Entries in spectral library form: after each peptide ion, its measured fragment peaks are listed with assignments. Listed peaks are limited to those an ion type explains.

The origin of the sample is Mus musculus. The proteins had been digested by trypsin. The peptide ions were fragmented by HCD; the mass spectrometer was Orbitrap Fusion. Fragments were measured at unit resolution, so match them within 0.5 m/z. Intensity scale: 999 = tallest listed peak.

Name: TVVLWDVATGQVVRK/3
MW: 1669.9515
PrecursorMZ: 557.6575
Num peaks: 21
129.2 103 y1-18
159.0 128 immonium W
173.1 999 a2
201.1 482 b2
300.2 159 b3
479.4 58 y9^2+
527.9 98 y10-18^2+
536.9 138 y10^2+
630.0 640 y11^2+
686.5 526 y6
687.4 174 y6 M+1
736.1 804 y13^2+
787.5 177 y7
858.5 182 y8
859.4 105 y8 M+1
957.7 58 y9
1055.6 20 y10-17
1072.6 121 y10
1073.6 55 y10 M+1
1170.6 12 b11
1258.7 44 y11
Confidence: 99%

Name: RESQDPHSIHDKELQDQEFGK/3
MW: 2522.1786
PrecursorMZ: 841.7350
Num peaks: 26
204.2 64 y2
351.2 80 y3
352.2 22 y3 M+1
373.3 21 b3
469.2 23 b8^2+
480.2 19 y4
594.4 64 b10^2+
608.4 69 y5
616.2 652 b5
617.4 147 b5 M+1
651.9 133 b11^2+
783.8 134 y20-18^3+
832.6 144 b7-18
900.8 83 b15^2+
954.6 999 y16^2+
958.7 123 b16^2+
1022.7 80 b17^2+
1050.4 34 b9
1087.2 60 b18^2+
1093.5 62 y9
1160.6 71 b19^2+
1221.6 74 y10
1222.6 38 y10 M+1
1336.6 44 y11
1337.5 16 y11 M+1
1473.7 24 y12
Confidence: 99%